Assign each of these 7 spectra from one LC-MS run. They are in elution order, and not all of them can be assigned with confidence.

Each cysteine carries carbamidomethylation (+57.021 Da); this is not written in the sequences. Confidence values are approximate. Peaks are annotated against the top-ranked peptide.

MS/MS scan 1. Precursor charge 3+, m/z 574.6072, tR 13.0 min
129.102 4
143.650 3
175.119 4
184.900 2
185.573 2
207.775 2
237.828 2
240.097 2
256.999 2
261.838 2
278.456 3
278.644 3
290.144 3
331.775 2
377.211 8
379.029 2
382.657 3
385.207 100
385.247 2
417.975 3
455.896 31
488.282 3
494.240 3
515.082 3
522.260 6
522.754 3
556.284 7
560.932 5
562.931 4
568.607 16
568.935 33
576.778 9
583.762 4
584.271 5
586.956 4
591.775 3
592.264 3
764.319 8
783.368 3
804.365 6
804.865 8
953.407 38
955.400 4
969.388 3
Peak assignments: none made
First choice: unassigned
Measured neutral mass: 1720.800 Da

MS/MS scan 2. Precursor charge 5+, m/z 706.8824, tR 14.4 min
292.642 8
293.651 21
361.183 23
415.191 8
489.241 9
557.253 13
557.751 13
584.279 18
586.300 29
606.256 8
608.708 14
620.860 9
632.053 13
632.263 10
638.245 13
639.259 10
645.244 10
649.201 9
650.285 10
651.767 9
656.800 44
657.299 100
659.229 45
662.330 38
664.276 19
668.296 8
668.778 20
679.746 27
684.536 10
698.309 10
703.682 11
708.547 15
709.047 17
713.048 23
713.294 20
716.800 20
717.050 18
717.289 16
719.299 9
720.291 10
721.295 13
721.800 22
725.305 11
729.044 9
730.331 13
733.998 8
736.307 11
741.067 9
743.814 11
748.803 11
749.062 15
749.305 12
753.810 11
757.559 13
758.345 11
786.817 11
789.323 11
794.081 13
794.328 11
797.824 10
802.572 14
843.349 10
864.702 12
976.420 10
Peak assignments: none made
First choice: unassigned
Measured neutral mass: 3529.376 Da

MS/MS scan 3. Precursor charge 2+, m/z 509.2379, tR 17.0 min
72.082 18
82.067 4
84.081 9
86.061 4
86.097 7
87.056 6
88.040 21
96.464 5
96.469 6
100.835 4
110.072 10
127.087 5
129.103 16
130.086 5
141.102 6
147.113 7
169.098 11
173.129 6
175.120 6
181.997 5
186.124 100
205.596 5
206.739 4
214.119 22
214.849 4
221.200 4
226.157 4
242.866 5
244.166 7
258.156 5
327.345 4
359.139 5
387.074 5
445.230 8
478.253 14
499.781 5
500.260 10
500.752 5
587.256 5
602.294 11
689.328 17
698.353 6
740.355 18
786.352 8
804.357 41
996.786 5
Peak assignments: 147.113: y1 +K, 244.166: y2 +P, 602.294: y5 +PNM[Oxidation], 689.328: y6 +S, 804.357: y7 +D, 214.119: b2 +NV, 129.103: y1-H2O, 130.086: y1-NH3, 226.157: y2-H2O, 740.355: y7-CH4SO, 786.352: y7-H2O, 87.056: a1, 186.124: a2, 359.139: internal PNM[Oxidation], 72.082: imm(V), 84.081: imm(K-NH3), 88.040: imm(D)
First choice: NVDSPNM[Oxidation]PK
Probability correct: 90%
Formula: C41H68N12O16S
Organism: Pristionchus pacificus
Measured neutral mass: 1016.461 Da

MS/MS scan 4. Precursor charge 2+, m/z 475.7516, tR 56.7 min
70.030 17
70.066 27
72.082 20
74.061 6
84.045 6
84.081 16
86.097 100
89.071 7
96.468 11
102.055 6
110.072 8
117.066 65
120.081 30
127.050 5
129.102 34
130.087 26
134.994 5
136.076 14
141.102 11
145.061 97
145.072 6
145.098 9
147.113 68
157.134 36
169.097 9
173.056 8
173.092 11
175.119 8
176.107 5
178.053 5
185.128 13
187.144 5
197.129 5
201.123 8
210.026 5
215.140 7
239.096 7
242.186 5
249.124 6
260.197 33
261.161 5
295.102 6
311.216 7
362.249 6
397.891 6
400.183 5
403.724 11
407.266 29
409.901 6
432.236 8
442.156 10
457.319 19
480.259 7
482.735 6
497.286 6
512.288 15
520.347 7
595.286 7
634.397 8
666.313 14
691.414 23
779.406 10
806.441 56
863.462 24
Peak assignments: none made
First choice: unidentified
Measured neutral mass: 949.489 Da

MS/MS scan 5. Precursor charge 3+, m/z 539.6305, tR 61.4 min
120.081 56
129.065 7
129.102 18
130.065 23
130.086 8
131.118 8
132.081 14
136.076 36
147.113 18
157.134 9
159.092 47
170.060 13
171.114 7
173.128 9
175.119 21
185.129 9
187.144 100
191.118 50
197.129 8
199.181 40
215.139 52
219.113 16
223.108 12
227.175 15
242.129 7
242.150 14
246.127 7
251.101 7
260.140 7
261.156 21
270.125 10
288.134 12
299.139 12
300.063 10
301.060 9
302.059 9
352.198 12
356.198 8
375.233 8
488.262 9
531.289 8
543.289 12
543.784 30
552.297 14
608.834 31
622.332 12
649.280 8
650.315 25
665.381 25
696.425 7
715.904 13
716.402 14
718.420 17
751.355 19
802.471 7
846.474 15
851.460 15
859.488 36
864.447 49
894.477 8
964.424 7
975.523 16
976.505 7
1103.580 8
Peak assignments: none made
First choice: no peptide assigned
Measured neutral mass: 1615.870 Da

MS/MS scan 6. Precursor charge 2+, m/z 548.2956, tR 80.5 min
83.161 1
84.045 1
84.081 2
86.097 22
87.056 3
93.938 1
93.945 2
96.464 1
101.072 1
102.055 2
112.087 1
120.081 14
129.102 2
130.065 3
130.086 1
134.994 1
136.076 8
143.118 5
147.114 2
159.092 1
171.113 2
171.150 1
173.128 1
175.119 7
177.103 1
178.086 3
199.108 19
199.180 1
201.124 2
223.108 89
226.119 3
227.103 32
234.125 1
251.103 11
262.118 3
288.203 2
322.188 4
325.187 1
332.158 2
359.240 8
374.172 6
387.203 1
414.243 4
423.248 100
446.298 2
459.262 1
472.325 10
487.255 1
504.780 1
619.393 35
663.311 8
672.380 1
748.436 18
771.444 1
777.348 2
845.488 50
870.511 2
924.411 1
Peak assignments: 175.119: y1 +R, 288.203: y2 +L, 359.240: y3 +A, 472.325: y4 +I, 619.393: y5 +F, 748.436: y6 +E, 845.488: y7 +P, 423.248: y7++, 504.780: y8++ +Y, 251.103: b2 +SY, 414.243: y7-H2O++, 223.108: a2, 199.108: internal PE-CO, 227.103: internal PE, 374.172: internal PEF, 487.255: internal PEFI, 84.045: imm(E-H2O), 86.097: imm(L/I), 102.055: imm(E), 112.087: imm(R-NH3), 120.081: imm(F), 136.076: imm(Y)
First choice: SYPEFIALR
Probability correct: 99%
Formula: C52H78N12O14
Organism: Pristionchus pacificus
Measured neutral mass: 1094.577 Da

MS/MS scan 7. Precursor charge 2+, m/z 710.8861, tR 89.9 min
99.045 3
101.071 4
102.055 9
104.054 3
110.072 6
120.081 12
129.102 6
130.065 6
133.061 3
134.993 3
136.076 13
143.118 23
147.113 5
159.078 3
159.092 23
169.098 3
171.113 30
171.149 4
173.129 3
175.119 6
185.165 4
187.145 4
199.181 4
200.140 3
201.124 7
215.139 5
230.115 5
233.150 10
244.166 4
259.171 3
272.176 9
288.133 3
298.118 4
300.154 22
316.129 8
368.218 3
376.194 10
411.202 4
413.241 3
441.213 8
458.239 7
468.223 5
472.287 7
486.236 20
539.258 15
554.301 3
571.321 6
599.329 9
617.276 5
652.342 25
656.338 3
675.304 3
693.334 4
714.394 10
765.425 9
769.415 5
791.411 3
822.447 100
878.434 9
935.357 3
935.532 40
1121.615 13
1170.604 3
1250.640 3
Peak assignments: none made
First choice: unassigned
Measured neutral mass: 1419.758 Da

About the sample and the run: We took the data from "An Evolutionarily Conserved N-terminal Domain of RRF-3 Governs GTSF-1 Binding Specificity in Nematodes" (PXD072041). The study covers Caenorhabditis briggsae and Pristionchus pacificus. Conditions of this sample: material: whole animals (gravid adults); genotype: wild type; treatment: IgG control (rabbit IgG); time: adult; extract: immunoprecipitation. The digestion used trypsin. Instrument: Q Exactive Plus; fragmentation: HCD.